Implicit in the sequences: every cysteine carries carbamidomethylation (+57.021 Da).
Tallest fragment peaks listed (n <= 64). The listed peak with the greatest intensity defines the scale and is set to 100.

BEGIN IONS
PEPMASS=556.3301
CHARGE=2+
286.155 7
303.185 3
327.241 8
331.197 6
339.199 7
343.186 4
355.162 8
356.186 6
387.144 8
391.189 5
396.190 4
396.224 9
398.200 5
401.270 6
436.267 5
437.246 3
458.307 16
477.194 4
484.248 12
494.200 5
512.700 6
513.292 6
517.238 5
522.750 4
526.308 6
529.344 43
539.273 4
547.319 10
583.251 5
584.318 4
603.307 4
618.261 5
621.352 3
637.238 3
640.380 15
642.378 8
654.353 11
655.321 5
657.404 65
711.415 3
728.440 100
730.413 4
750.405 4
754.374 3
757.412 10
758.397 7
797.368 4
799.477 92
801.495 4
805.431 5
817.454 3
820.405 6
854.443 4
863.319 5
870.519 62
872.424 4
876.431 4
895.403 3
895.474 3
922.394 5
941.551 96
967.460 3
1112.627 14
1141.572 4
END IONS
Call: AVAAAAQAGLLR, 0.99
PTMs: none
Elemental formula: C48H86N16O14
Mass error: -4.8 ppm
Share of listed intensity explained: 64%
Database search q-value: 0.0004
Order not shown by the fragments: A1-V2, G9-R12
Peaks accounted for:
b6-H2O 437.246
y4 458.307
y5 529.344
y6-NH3 640.380
b8 654.353
y6 657.404
y7-NH3 711.415
y7 728.440
y8 799.477
y9 870.519
y10 941.551

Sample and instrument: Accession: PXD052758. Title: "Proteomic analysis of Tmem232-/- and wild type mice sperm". Taxonomy: Mus musculus. Enzyme: trypsin. Run on timsTOF Pro. The peak lists were processed by MaxQuant, which moves fragments of known charge to their 1+ m/z.